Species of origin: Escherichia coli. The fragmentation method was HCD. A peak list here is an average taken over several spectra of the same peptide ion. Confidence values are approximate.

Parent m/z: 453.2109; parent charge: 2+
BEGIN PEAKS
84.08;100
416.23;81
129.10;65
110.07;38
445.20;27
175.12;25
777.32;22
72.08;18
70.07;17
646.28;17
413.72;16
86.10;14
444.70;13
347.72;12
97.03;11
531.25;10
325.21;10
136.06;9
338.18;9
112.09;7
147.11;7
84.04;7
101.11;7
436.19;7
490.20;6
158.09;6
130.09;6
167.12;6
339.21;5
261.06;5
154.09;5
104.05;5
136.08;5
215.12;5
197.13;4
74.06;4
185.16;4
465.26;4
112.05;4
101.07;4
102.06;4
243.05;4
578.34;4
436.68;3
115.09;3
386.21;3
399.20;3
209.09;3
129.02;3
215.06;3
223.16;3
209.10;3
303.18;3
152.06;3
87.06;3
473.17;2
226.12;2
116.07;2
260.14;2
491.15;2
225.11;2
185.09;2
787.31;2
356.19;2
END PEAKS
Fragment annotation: 175.12 is y1 +R; 416.23 is y4 +PSG; 531.25 is y5 +D; 646.28 is y6 +D; 777.32 is y7 +M; 260.14 is b2 +KM; 490.20 is b4 +DD; 158.09 is y1-NH3; 399.20 is y4-NH3; 473.17 is b4-NH3; 101.11 is a1; 444.70 is parent-NH3(2+); 70.07 is imm(P); 84.08 is imm(K-NH3); 104.05 is imm(M); 112.09 is imm(R-NH3)
ID: KMDDPSGR
Probability: 0.99
Alternatives: none
Mods: none; Calculated mass: 904.4073 Da; Intensity explained: 47%; Cleavages seen: 5 of 7; Stretches of unproven order: P5-G7